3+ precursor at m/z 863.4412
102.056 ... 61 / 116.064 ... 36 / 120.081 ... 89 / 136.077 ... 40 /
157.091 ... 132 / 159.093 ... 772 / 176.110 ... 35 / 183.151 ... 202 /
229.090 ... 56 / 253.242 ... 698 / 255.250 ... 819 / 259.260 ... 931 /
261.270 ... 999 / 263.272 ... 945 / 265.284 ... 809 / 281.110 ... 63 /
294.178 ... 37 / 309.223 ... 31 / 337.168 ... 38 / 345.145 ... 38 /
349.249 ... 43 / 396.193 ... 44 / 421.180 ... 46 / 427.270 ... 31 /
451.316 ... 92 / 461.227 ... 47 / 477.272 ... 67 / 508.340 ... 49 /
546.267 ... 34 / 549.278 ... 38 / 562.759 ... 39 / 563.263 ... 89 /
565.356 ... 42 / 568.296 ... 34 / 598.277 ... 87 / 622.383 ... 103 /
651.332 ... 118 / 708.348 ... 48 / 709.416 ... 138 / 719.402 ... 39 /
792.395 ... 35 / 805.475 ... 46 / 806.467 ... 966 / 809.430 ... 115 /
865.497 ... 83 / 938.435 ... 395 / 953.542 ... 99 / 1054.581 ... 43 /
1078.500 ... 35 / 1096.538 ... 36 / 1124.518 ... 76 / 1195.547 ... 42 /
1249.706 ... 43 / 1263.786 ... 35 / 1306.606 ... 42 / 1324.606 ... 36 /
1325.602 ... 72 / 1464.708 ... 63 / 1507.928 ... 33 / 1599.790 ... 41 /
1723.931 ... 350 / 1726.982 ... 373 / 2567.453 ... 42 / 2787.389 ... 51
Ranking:
1) [TMTpro]-SSGDGTEWAEPITFPSGGGK[TMTpro] - 99%
Elemental formula: C102[13C]14H176N24[15N]4O38; Mass error: -1.3 ppm; Share of listed intensity explained: 29%; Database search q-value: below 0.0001
Fragment matches: {"y1": 451.316, "y2": 508.340, "y3": 565.356, "y4": 622.383, "y5": 709.416, "y6": 806.467, "y7": 953.542, "y7(2+)": 477.272, "y8": 1054.581, "b4": 651.332, "b5": 708.348, "b7": 938.435, "b8": 1124.518, "b9": 1195.547, "b10": 1324.606, "imm E": 102.056, "imm F": 120.081, "imm W": 159.093}

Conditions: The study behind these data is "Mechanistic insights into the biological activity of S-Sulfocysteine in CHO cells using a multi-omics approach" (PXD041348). Biological source: Cricetulus griseus. Sample details: run type: fraction series; strain: CHO-K1 GS; material: cells; extract: tryptic peptides, high pH reversed-phase fraction; fraction: fraction 3. Protease: trypsin. Instrument | timsTOF Pro.